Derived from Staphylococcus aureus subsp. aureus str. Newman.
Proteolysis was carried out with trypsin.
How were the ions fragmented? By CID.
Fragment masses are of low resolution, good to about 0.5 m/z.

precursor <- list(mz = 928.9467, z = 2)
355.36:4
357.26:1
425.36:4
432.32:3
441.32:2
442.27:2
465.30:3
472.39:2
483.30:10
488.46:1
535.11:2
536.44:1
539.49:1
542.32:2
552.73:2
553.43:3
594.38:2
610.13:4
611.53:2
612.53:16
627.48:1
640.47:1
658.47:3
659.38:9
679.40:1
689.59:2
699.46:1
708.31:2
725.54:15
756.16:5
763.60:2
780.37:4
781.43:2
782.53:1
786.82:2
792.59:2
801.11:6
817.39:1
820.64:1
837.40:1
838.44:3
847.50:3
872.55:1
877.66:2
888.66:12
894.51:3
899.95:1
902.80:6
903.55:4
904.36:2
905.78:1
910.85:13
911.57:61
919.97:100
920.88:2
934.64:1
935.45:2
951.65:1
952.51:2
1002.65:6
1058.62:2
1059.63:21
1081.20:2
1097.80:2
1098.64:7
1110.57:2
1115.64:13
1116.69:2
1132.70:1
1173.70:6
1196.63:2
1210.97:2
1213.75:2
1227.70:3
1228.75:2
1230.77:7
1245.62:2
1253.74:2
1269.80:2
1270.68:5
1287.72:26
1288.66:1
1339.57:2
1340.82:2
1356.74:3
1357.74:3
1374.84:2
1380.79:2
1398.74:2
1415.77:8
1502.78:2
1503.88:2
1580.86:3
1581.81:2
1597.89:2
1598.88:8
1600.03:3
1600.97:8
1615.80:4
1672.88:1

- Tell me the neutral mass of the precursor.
  1855.879 Da, i.e. (m/z − 1.00728) × 2.

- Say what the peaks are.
  355.36 -> y3 | 483.30 -> y4 | 612.53 -> y5 | 725.54 -> y6 | 888.66 -> y7 | 1002.65 -> y8 | 1059.63 -> y9 | 1173.70 -> y10 | 1230.77 -> y11 | 1287.72 -> y12 | 1415.77 -> y13 | 1600.97 -> y15 | 801.11 -> y15++ | 1245.62 -> b12 | 1615.80 -> b15 | 465.30 -> y4-H2O | 1270.68 -> y12-NH3 | 1398.74 -> y13-NH3 | 425.36 -> b4-NH3 | 553.43 -> b5-NH3 | 780.37 -> b8-H2O | 838.44 -> b9-NH3 | 952.51 -> b10-NH3 | 1115.64 -> b11-NH3 | 1227.70 -> b12-H2O | 1356.74 -> b13-H2O | 1357.74 -> b13-NH3 | 1598.88 -> b15-NH3 | 919.97 -> precursor-H2O++ | 1116.69 -> b11-NH3 M+1 | 1228.75 -> b12-H2O M+1 | 1288.66 -> y12 M+1 | 1600.03 -> b15-NH3 M+1

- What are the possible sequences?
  {"QQGQQGGNGNYLEQIGR[Label:13C(6)15N(4)]": "99%"}

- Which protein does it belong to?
  ATP-dependent Clp protease ATP-binding subunit ClpL (clpL, Q99R88), residues 70 to 86.

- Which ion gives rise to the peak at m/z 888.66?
  m/z 888.66 is due to y7, that is, the last 7 residues (YLEQIGR), charge 1+.